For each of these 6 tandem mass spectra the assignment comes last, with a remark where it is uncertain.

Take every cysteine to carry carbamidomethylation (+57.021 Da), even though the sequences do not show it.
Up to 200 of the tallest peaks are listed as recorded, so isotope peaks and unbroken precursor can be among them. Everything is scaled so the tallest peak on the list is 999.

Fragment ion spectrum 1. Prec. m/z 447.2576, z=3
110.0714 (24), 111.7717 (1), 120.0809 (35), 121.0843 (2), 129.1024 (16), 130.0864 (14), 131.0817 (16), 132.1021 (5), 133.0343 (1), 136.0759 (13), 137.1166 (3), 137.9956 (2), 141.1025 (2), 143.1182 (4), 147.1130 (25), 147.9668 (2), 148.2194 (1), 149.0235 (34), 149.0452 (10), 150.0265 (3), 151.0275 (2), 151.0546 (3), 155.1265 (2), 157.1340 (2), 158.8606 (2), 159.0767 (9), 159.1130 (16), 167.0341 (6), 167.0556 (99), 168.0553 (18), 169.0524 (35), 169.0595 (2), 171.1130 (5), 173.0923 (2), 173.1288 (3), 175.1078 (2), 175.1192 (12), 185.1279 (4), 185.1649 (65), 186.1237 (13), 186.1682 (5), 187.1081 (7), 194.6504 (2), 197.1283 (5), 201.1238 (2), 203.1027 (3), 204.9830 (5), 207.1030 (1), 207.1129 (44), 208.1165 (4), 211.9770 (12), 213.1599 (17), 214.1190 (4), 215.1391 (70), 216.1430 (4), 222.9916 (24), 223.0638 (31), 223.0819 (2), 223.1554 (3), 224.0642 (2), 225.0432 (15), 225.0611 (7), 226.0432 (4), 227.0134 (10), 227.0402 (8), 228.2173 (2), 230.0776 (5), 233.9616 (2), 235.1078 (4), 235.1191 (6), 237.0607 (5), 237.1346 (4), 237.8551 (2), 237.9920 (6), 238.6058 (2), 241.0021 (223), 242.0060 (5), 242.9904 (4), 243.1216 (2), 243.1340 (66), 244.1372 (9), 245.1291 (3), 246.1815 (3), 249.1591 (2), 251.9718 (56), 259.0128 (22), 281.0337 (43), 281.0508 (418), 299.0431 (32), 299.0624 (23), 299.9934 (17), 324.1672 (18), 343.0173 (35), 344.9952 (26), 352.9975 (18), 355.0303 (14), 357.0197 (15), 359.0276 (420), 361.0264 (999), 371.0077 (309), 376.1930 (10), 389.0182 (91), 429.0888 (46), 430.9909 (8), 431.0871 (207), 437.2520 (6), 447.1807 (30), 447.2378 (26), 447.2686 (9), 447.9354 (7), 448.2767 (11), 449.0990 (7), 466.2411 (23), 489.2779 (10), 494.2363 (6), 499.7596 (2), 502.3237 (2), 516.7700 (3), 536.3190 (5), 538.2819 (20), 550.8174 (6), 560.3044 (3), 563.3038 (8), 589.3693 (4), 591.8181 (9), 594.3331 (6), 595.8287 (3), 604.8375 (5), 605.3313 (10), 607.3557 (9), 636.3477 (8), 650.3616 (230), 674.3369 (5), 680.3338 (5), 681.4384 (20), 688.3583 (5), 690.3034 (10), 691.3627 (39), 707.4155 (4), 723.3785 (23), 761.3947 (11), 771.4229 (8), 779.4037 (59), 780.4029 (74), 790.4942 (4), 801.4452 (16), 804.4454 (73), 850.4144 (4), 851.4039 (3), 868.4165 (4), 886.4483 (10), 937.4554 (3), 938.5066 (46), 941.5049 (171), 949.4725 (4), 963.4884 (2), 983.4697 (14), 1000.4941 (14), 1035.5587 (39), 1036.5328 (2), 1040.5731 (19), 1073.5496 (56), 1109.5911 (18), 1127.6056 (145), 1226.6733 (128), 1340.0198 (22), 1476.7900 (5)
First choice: IVSVHLQDSTLK
Conf.: very likely
PTMs: none
Bond coverage: 8 of 11
Taxon: Homo sapiens
Measured neutral mass: 1338.751 Da
Fragment ions: 147.1130 (y1 +K); 563.3038 (y5); 691.3627 (y6 +Q); 804.4454 (y7 +L); 941.5049 (y8 +H); 1040.5731 (y9 +V); 1127.6056 (y10 +S); 1226.6733 (y11 +V); 213.1599 (b2 +IV); 536.3190 (b5 +SVH); 129.1024 (y1-H2O); 130.0864 (y1-NH3); 674.3369 (y6-NH3); 1109.5911 (y10-H2O); 604.8375 (y11-H2O²⁺); 605.3313 (y11-NH3²⁺); 185.1649 (a2); 110.0714 (Imm-H); 186.1682 (a2+i)

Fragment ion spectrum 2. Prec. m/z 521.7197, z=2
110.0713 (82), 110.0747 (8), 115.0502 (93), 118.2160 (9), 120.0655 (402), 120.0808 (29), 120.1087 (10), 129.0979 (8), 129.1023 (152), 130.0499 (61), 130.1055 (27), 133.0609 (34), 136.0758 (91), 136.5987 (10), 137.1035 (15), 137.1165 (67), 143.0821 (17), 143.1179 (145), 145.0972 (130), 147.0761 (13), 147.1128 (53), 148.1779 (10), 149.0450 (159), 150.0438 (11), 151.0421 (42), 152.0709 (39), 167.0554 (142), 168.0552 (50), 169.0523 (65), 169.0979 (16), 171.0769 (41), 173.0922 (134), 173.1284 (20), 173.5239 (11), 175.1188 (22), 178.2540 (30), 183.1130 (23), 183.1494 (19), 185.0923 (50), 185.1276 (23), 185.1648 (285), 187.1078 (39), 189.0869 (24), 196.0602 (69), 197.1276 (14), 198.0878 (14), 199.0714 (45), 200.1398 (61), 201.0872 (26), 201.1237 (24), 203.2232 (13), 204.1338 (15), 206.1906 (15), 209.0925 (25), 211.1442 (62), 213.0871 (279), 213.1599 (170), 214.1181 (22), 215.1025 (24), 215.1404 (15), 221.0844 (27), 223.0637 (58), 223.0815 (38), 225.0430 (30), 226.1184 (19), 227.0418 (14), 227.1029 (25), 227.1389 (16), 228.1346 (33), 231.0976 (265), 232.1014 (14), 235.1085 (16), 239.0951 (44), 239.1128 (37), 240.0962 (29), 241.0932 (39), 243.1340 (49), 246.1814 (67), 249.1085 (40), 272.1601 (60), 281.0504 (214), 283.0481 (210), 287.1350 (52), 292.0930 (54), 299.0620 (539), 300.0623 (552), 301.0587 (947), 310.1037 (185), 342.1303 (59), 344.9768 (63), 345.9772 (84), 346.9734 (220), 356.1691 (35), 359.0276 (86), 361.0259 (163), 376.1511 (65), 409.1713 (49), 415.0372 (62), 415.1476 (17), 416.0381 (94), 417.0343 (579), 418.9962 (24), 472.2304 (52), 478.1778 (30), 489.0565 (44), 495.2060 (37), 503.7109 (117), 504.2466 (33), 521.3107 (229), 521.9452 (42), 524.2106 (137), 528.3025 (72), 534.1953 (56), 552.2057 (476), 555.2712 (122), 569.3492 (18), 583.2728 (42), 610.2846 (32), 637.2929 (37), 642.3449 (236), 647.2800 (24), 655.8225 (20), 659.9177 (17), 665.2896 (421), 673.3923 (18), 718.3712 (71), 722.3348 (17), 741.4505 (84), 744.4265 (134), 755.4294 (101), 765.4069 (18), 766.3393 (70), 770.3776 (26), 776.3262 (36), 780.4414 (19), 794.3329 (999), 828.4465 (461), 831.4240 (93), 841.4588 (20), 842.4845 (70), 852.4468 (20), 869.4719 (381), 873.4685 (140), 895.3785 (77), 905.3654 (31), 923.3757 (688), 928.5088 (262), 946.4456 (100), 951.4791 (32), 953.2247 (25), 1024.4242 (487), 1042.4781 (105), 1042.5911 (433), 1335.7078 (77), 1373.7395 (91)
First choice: [-17.0265]-QSDTHLEET
Conf.: near certain
PTMs: cyclisation to pyroglutamate on the N-terminus
Bond coverage: 6 of 8
Taxon: Homo sapiens
Measured neutral mass: 1041.425 Da
Fragment ions: 120.0655 (y1 +T); 249.1085 (y2 +E); 199.0714 (b2 +[-17.0265]-QS); 415.1476 (b4 +DT); 552.2057 (b5 +H); 665.2896 (b6 +L); 794.3329 (b7 +E); 923.3757 (b8 +E); 231.0976 (y2-H2O); 610.2846 (y5-H2O); 356.1691 (y6-H2O²⁺); 534.1953 (b5-H2O); 647.2800 (b6-H2O); 776.3262 (b7-H2O); 905.3654 (b8-H2O); 171.0769 (a2); 524.2106 (a5); 637.2929 (a6); 766.3393 (a7); 895.3785 (a8); 110.0713 (Imm-H); 232.1014 (y2-H2O+i)

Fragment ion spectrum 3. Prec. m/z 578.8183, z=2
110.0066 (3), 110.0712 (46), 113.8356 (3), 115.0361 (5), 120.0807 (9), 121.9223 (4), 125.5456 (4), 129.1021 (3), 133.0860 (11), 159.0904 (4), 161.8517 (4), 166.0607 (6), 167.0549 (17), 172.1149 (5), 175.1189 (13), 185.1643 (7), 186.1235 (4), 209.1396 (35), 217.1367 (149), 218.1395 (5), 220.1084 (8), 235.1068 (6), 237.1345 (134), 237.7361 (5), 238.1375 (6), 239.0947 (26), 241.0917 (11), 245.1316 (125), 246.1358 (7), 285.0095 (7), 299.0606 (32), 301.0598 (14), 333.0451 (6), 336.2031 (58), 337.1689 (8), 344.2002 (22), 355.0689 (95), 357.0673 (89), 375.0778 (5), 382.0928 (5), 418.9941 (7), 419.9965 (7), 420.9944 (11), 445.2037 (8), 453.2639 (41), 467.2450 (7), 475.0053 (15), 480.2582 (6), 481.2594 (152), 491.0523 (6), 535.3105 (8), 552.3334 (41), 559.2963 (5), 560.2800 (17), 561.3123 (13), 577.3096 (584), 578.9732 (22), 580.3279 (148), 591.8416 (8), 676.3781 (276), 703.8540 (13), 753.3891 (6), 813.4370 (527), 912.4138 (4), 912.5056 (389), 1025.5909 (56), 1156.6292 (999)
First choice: MIVHVPFGTR
Conf.: near certain
PTMs: none
Bond coverage: 6 of 9
Taxon: Homo sapiens
Measured neutral mass: 1155.622 Da
Fragment ions: 175.1189 (y1 +R); 480.2582 (y4 +FGT); 676.3781 (y6 +VP); 813.4370 (y7 +H); 912.5056 (y8 +V); 1025.5909 (y9 +I); 245.1316 (b2 +MI); 344.2002 (b3 +V); 481.2594 (b4 +H); 559.2963 (y5-H2O); 560.2800 (y5-NH3); 217.1367 (a2); 453.2639 (a4); 1156.6292 (prec); 209.1396 (internal VH-CO); 237.1345 (internal VH); 336.2031 (internal VHV); 110.0712 (Imm-H); 120.0807 (Imm-F); 218.1395 (a2+i); 238.1375 (internal VH+i); 246.1358 (b2+i)

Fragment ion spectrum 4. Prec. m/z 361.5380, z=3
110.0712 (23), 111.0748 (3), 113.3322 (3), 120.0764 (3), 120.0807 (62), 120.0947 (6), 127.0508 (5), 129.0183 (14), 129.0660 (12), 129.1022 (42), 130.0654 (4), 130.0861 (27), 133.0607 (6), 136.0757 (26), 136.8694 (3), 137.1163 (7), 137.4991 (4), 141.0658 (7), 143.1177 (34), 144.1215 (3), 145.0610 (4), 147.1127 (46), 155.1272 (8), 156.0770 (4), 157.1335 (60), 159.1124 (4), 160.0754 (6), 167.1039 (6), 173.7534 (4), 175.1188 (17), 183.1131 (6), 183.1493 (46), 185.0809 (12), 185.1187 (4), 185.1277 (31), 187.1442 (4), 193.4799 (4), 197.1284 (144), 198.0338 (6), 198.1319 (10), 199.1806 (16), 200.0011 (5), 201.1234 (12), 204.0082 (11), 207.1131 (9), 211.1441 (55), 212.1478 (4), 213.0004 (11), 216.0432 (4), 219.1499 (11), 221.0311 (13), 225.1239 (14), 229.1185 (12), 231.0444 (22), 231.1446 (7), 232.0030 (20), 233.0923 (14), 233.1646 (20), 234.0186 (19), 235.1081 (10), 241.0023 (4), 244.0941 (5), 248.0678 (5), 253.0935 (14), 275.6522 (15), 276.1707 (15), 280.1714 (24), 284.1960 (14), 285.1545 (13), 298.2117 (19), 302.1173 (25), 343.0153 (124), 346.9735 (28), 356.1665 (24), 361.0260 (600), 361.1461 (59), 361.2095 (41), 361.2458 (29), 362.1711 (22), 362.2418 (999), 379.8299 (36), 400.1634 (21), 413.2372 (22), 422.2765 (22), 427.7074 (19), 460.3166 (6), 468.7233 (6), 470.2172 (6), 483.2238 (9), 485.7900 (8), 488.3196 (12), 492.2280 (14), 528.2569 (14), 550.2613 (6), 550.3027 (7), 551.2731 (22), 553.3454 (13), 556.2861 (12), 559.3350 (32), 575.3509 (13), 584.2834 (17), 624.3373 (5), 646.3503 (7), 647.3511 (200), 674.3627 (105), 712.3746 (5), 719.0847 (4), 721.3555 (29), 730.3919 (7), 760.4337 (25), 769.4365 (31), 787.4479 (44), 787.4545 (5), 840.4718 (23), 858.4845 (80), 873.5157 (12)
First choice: [-17.0265]-QLALDHFKK
Conf.: near certain
PTMs: cyclisation to pyroglutamate on the N-terminus
Bond coverage: 6 of 8
Taxon: Homo sapiens
Measured neutral mass: 1081.592 Da
Fragment ions: 147.1127 (y1 +K); 422.2765 (y3 +FK); 559.3350 (y4 +H); 280.1714 (y4²⁺); 674.3627 (y5 +D); 787.4479 (y6 +L); 858.4845 (y7 +A); 225.1239 (b2 +[-17.0265]-QL); 129.1022 (y1-H2O); 130.0861 (y1-NH3); 769.4365 (y6-H2O); 840.4718 (y7-H2O); 207.1131 (b2-H2O); 197.1284 (a2); 298.2117 (internal LAL); 400.1634 (internal DHF); 413.2372 (internal LALD); 528.2569 (internal DHFK); 110.0712 (Imm-H); 120.0807 (Imm-F); 111.0748 (Imm-H+i); 198.1319 (a2+i)

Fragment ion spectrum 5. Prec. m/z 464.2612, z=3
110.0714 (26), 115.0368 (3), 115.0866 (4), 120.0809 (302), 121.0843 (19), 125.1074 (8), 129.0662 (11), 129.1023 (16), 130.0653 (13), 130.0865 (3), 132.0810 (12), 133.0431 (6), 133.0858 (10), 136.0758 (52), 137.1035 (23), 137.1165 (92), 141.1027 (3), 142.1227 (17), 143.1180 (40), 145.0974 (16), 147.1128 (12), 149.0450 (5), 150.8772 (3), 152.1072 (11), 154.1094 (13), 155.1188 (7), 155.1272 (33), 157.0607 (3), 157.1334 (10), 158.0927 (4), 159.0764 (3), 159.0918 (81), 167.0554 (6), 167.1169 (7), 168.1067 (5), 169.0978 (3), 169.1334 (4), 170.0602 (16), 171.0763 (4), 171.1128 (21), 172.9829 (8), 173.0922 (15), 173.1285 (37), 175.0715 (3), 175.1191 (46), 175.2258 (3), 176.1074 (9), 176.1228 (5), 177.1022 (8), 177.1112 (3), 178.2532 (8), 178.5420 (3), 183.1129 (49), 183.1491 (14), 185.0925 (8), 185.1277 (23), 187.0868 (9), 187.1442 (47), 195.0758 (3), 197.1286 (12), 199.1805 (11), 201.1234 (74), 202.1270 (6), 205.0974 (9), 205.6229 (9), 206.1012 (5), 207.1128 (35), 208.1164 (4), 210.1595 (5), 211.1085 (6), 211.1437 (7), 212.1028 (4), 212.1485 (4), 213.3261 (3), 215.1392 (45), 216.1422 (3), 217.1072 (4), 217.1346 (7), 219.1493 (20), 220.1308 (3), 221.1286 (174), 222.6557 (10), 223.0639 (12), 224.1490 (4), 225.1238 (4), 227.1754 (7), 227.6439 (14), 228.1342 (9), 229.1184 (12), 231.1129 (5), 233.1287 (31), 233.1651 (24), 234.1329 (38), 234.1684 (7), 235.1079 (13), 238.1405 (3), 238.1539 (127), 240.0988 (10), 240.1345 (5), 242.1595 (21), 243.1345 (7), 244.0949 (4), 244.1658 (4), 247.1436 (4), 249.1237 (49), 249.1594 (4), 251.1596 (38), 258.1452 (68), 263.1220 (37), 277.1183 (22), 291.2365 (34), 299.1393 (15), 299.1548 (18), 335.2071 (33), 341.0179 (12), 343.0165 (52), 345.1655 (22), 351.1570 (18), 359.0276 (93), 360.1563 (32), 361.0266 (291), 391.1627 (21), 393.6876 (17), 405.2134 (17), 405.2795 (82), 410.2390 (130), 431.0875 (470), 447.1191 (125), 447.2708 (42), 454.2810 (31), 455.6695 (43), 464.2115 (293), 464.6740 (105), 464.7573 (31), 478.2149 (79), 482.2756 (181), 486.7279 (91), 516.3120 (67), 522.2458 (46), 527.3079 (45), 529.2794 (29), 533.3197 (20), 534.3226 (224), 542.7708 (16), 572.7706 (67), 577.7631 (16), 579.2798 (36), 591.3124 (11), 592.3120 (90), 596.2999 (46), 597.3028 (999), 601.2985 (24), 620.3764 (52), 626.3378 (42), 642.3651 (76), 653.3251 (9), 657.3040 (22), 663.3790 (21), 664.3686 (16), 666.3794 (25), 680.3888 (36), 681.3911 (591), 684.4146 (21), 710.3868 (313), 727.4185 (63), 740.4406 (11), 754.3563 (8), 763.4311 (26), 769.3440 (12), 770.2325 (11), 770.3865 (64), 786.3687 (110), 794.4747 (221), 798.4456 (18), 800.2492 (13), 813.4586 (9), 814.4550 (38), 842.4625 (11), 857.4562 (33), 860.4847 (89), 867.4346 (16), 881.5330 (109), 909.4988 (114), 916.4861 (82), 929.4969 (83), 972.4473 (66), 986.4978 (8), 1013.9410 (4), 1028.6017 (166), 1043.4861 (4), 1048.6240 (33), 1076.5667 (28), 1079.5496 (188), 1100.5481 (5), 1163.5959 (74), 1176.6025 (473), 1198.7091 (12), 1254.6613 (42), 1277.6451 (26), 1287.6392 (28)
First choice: AVLKDGPLTGTYR
Conf.: very likely
PTMs: none
Bond coverage: 5 of 12
Taxon: Bos taurus
Measured neutral mass: 1389.762 Da
Fragment ions: 175.1191 (y1 +R); 597.3028 (y5); 299.1548 (y5²⁺); 710.3868 (y6 +L); 171.1128 (b2 +AV); 681.3911 (b7); 794.4747 (b8 +L); 527.3079 (b11²⁺ +TGT); 158.0927 (y1-NH3); 579.2798 (y5-H2O); 663.3790 (b7-H2O); 664.3686 (b7-NH3); 143.1180 (a2); 136.0758 (Imm-Y); 176.1228 (y1+i)

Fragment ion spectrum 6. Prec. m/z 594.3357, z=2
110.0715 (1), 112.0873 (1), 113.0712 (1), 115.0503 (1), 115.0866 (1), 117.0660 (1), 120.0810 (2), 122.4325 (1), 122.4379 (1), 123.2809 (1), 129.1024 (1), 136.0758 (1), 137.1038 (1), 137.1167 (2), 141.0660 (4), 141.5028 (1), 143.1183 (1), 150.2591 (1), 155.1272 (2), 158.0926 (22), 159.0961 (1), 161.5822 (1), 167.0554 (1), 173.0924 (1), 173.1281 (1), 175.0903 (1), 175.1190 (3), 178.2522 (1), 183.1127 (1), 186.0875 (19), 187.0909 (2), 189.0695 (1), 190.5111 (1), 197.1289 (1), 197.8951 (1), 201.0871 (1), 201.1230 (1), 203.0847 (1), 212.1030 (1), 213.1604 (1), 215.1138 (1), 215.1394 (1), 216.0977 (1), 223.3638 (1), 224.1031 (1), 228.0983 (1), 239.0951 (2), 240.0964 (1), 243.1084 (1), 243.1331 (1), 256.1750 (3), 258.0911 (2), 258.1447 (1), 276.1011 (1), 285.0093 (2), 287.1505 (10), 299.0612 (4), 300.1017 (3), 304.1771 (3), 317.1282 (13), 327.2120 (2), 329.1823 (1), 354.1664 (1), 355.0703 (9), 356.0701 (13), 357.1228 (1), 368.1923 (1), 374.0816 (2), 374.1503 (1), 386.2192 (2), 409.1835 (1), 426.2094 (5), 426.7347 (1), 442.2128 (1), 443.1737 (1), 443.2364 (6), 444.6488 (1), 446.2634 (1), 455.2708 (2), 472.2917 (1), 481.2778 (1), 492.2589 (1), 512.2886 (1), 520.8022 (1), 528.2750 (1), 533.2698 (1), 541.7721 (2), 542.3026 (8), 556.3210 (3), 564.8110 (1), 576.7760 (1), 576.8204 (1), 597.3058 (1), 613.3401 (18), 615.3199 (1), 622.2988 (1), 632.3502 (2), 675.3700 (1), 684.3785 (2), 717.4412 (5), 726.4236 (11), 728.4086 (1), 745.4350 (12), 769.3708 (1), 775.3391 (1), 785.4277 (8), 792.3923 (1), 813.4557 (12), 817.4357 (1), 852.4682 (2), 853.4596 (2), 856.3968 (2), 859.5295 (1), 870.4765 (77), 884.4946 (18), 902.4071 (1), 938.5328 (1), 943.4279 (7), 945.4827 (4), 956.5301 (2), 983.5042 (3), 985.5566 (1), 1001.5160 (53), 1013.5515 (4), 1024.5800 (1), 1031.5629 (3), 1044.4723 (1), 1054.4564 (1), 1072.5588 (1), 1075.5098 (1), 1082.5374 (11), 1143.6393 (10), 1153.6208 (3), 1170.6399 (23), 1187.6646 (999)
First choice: FRVTQLPNGR
Conf.: toss-up
Measured neutral mass: 1186.657 Da
Fragment ions: 175.1190 (y1 +R); 443.2364 (y4 +PNG); 556.3210 (y5 +L); 684.3785 (y6 +Q); 785.4277 (y7 +T); 884.4946 (y8 +V); 520.8022 (y9²⁺ +R); 304.1771 (b2 +FR); 632.3502 (b5 +VTQ); 745.4350 (b6 +L); 956.5301 (b8 +PN); 1013.5515 (b9 +G); 158.0926 (y1-NH3); 215.1138 (y2-NH3); 426.2094 (y4-NH3); 512.2886 (y9-NH3²⁺); 287.1505 (b2-NH3); 386.2192 (b3-NH3); 615.3199 (b5-NH3); 728.4086 (b6-NH3); 938.5328 (b8-H2O); 717.4412 (a6); 985.5566 (a9); 1187.6646 (prec); 112.0873 (Imm-R-NH3); 120.0810 (Imm-F); 159.0961 (y1-NH3+i)

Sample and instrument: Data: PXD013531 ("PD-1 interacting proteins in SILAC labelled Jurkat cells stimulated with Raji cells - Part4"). organism=Homo sapiens. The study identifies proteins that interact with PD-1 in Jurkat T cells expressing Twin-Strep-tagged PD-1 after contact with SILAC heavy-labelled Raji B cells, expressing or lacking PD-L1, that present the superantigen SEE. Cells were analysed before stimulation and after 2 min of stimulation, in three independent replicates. Protease used: trypsin. Analysis was carried out on Orbitrap Fusion Lumos. Multiply charged fragments may be listed at their singly charged m/z, since the data were charge-deconvoluted.